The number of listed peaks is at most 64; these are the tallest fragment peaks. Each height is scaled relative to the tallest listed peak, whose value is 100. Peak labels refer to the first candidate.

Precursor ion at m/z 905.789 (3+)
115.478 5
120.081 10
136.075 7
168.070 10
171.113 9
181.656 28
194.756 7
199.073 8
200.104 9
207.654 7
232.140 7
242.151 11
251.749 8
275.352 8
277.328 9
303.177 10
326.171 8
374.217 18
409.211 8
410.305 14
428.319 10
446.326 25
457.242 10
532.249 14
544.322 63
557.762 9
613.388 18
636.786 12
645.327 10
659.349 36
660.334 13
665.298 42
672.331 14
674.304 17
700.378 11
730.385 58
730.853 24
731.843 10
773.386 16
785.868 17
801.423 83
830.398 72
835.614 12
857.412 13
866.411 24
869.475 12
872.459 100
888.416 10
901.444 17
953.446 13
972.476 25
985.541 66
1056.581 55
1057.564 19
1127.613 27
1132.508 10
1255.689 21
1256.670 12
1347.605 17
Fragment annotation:
mz,ion
872.459,y10
801.423,y9
985.541,y11
544.322,y6
730.385,y8
1056.581,y12
659.349,y7
1127.613,y13
972.476,b9
1255.689,y14
374.217,y4
901.444,b8
1347.605,b13
773.386,b7
532.249,b5
242.151,a3
303.177,y3
645.327,b6
120.081,Imm-F
1132.508,b10
171.113,a2
200.104,internal QA
232.140,y2
Best match: TPAFDLQQAC[Carbamidomethyl]GTGLQAAIAAADGIAAGR
Certainty: confident
Elemental formula: C115H187N35O39S
Calculated mass: 2714.3446 Da
Share of listed intensity explained: 56%
Backbone bonds with an ion: 19 of 27
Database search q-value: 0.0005
Protein match: Probable acetyl-CoA acyltransferase FadA2 (3-ketoacyl-CoA thiolase) (Beta-ketothiolase) (fadA2, O86361)
Observed mass: 2714.345 Da
Termini: one end was not made by the enzyme
Stretches of unproven order: T1-D5, G11-G13, G23-I24, G27-R28

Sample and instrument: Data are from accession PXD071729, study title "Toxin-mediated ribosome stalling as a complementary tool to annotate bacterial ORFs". Source organism: Mycobacterium tuberculosis H37Rv. Peptides were produced with trypsin as the protease. The peptides were measured on Orbitrap Eclipse.